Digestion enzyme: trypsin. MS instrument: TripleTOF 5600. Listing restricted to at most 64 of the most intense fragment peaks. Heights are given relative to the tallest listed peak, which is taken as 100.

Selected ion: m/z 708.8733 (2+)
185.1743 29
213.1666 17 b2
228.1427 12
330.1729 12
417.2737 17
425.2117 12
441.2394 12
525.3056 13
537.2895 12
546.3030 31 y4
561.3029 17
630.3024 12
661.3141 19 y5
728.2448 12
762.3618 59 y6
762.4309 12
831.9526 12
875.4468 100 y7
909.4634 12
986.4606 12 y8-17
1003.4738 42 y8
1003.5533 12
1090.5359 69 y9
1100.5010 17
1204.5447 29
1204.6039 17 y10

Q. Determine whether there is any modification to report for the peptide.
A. No modification to report.

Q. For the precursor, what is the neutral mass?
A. Using (m/z − 1.00728) × 2, the mass is 1415.732 Da.

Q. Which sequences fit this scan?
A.
1. VLNSQLTDEELR (prob. 99%)

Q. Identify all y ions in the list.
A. y4, y5, y6, y7, y8, y9 and y10.

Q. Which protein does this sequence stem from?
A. O-fucosyltransferase family protein (LOC100283829, A0A804UDN1, Zea mays), residues 365 to 376; it is shared, with other genes numbering 1.